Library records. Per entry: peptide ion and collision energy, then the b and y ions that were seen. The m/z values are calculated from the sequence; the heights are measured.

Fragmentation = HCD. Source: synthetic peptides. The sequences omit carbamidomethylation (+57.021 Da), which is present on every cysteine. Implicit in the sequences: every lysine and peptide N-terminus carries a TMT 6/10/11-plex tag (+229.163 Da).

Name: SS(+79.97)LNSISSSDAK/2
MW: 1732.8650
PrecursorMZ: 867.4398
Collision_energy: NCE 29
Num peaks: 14
317.202 25 b1
376.276 43 y1
447.313 100 y2
484.201 10 b2
562.340 9 y3
649.372 10 y4
711.328 10 b4
736.404 12 y5
823.436 50 y6
936.520 10 y7
1023.552 17 y8
1137.595 16 y9
1250.679 21 y10
1287.567 14 b10

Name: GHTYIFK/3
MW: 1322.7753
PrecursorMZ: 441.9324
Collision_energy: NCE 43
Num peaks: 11
212.629 55 b2++
263.153 26 b3++
287.192 41 b1
344.684 2 b4++
376.276 69 y1
424.251 100 b2
523.344 94 y2
525.298 33 b3
636.428 20 y3
688.362 5 b4
799.492 2 y4

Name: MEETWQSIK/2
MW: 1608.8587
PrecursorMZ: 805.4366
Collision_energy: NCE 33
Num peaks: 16
361.211 41 b1
376.276 100 y1
489.360 24 y2
490.253 41 b2
576.392 53 y3
619.296 51 b3
704.450 35 y4
720.344 44 b4
890.530 28 y5
906.423 20 b5
991.577 26 y6
1034.481 27 b6
1120.620 16 y7
1121.513 23 b7
1234.598 12 b8
1249.663 17 y8

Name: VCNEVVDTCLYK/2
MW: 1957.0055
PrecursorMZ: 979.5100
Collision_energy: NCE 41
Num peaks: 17
329.239 52 b1
376.276 65 y1
489.269 29 b2
539.339 41 y2
603.312 30 b3
652.423 14 y3
732.355 100 b4
812.454 14 y4
831.423 44 b5
913.501 25 y5
930.492 20 b6
1028.528 15 y6
1045.519 39 b7
1127.597 9 y7
1146.566 8 b8
1226.665 4 y8
1306.597 6 b9

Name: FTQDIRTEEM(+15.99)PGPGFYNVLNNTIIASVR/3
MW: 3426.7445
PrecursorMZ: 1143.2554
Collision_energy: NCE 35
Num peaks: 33
175.119 28 y1
361.219 6 y3
377.239 18 b1
432.257 11 y4
478.286 6 b2
495.782 6 b6++
545.341 12 y5
606.345 6 b3
610.827 9 b8++
658.425 6 y6
675.349 22 b9++
721.372 100 b4
748.866 8 b10++
759.472 6 y7
825.903 5 b12++
834.456 6 b5
873.515 11 y8
889.483 5 y16++
902.940 3 b14++
966.521 11 y18++
976.475 5 b15++
987.558 25 y9
990.557 3 b6
1100.642 34 y10
1115.028 5 b17++
1164.562 6 b18++
1199.711 11 y11
1313.754 20 y12
1349.690 9 b9
1354.197 8 y24++
1476.817 11 y13
1777.960 5 y16
1932.034 3 y18

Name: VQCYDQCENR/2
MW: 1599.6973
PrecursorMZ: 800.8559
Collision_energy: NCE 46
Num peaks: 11
175.119 100 y1
289.162 57 y2
329.239 90 b1
418.204 12 y3
457.297 69 b2
578.235 16 y4
617.328 46 b3
706.294 53 y5
780.391 16 b4
895.418 65 b5
1023.477 9 b6

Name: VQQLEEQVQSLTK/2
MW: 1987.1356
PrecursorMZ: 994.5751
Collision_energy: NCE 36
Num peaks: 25
329.239 100 b1
376.276 81 y1
457.297 88 b2
477.323 85 y2
585.356 95 b3
590.407 35 y3
677.440 70 y4
698.440 56 b4
805.498 60 y5
827.482 66 b5
830.459 2 y12++
904.567 39 y6
956.525 57 b6
1032.625 26 y7
1084.584 74 b7
1161.668 25 y8
1183.652 41 b8
1290.710 29 y9
1311.711 23 b9
1398.743 14 b10
1403.794 21 y10
1511.827 5 b11
1531.853 6 y11
1612.874 5 b12
1659.911 12 y12

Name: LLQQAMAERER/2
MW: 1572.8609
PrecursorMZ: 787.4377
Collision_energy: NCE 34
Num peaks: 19
175.119 68 y1
304.162 28 y2
343.254 100 b1
456.338 53 b2
460.263 16 y3
584.397 39 b3
635.861 11 b9++
700.382 10 b10++
712.456 46 b4
783.493 42 b5
791.383 5 y6
862.420 10 y7
914.533 24 b6
985.570 13 b7
990.479 6 y8
1114.613 24 b8
1118.537 9 y9
1231.621 14 y10
1399.756 40 b10

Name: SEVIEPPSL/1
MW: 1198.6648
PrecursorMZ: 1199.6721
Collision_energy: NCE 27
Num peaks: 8
316.187 2 y3
413.239 23 y4
446.245 5 b2
545.313 12 b3
658.397 22 b4
787.440 100 b5
884.493 8 b6
1068.578 2 b8

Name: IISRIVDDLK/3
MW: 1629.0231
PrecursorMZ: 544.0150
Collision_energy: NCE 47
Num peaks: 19
343.254 95 b1
350.239 43 b4++
376.276 86 y1
406.781 5 b5++
456.338 62 b2
489.360 100 y2
513.829 47 b7++
543.370 32 b3
571.343 55 b8++
587.853 4 y8++
604.387 52 y3
627.885 3 b9++
644.395 5 y9++
699.471 5 b4
719.414 36 y4
818.482 21 y5
931.566 10 y6
1026.651 4 b7
1141.678 8 b8

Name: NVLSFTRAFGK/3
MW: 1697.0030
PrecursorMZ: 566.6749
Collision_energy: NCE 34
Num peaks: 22
290.686 20 y3++
344.213 41 b1
376.276 29 y1
404.256 7 y5++
433.297 100 y2
443.282 41 b2
454.779 12 y6++
524.311 98 b7++
528.314 7 y7++
556.366 49 b3
559.830 17 b8++
571.830 27 y8++
580.366 98 y3
628.372 59 y9++
633.364 5 b9++
643.398 46 b4
651.403 93 y4
661.875 7 b10++
677.906 41 y10++
790.466 41 b5
891.514 15 b6
1142.652 2 y8

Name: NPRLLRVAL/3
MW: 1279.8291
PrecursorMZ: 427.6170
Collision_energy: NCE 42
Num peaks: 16
132.102 29 y1
203.139 13 y2
299.187 49 b3++
302.207 1 y3
344.213 100 b1
355.729 19 b4++
412.271 25 b5++
420.793 31 y7++
441.266 9 b2
458.309 44 y4
469.319 29 y8++
490.322 1 b6++
571.393 31 y5
684.477 17 y6
710.451 3 b4
823.535 7 b5

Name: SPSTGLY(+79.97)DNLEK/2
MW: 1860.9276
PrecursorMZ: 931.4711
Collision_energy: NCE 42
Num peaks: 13
317.202 100 b1
376.276 77 y1
414.255 3 b2
501.287 17 b3
505.318 35 y2
602.335 9 b4
618.402 12 y3
659.356 16 b5
732.445 23 y4
772.440 9 b6
847.472 7 y5
1090.502 2 y6
1130.497 3 b8